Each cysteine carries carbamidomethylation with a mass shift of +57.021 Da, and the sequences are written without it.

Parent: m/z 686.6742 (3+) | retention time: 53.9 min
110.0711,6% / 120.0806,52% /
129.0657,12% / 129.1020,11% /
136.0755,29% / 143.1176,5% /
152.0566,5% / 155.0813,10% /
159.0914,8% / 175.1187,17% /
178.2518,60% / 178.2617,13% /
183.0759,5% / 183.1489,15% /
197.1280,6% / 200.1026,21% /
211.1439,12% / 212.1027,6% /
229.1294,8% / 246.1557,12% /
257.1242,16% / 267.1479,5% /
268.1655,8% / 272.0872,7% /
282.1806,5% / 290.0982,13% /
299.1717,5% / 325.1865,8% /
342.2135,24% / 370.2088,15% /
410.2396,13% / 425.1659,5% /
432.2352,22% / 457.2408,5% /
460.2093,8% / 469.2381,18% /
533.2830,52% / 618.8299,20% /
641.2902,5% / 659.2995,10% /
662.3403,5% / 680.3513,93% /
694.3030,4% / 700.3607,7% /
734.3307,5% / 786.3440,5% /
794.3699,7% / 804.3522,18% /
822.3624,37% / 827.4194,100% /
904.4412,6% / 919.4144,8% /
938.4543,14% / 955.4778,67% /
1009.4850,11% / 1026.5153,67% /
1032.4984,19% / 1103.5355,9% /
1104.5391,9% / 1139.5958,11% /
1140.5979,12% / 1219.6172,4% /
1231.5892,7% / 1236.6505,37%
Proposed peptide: GAAGLSSDYPLAQFFTWAR
Estimated confidence: 0.99
Mods: none
Theoretical neutral mass: 2057.0007 Da
Precursor error: +0.0 ppm
Matched intensity: 84%
Protein match: Acyl-CoA dehydrogenase family member 10 (ACAD10, Q6JQN1)
Protein positions: 1016-1034
Organism: Homo sapiens
Interpreted peaks: 175.1187 [y1], 246.1557 [y2], 432.2352 [y3], 533.2830 [y4], 267.1479 [y4²⁺], 680.3513 [y5], 827.4194 [y6], 955.4778 [y7], 1026.5153 [y8], 1139.5958 [y9], 1236.6505 [y10], 618.8299 [y10²⁺], 700.3607 [y11²⁺], 129.0657 [b2], 200.1026 [b3], 257.1242 [b4], 370.2088 [b5], 457.2408 [b6], 659.2995 [b8], 822.3624 [b9], 919.4144 [b10], 1032.4984 [b11], 1103.5355 [b12], 1231.5892 [b13], 229.1294 [y2-NH3], 662.3403 [y5-H2O], 938.4543 [y7-NH3], 469.2381 [y7-H2O²⁺], 1009.4850 [y8-NH3], 1219.6172 [y10-NH3], 641.2902 [b8-H2O], 804.3522 [b9-H2O], 342.2135 [a5], 794.3699 [a9], 183.1489 [internal-PL-CO], 211.1439 [internal-PL], 272.0872 [internal-SSD-H2O], 282.1806 [internal-PLA], 290.0982 [internal-SSD], 410.2396 [internal-PLAQ], 120.0806 [immonium F], 136.0755 [immonium Y], 159.0914 [immonium W], 1104.5391 [b12+i], 1140.5979 [y9+i]

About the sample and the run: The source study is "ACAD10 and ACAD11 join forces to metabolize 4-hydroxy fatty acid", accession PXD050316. Source organism: Homo sapiens. Sample details: material: cell lysate affinity pull-down; extract: anti-HA pull-down. Protease for the digest: trypsin. The mass spectrometer used was Orbitrap Fusion Lumos, with HCD as the fragmentation method.